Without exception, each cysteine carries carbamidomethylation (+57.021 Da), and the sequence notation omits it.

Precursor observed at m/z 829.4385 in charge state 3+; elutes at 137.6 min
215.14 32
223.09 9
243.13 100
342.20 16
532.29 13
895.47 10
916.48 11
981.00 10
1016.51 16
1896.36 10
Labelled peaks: b2+ (243.13); a2+ (215.14); b3+ (342.20); y18++ (1016.51); y16++ (916.48); y7+ (895.47); y17++ (981.00)
Sequence: LEVIAETGLTQADHLLELYETK
Confidence in the match: 90%
PTMs: none
Mass error: -0.6 ppm
Backbone bonds with an ion: 6 of 21
Stretches of unproven order: L1-E2, T7-L15, L16-K22

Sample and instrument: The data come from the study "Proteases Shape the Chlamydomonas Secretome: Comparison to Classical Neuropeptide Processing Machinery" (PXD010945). Sample organism: Chlamydomonas reinhardtii. Recorded for this sample: material: soluble secretome of mating gametes; extract: SDS-PAGE gel slice, tryptic digest. The proteins were cleaved with trypsin. What were the spectra measured on? Orbitrap Fusion.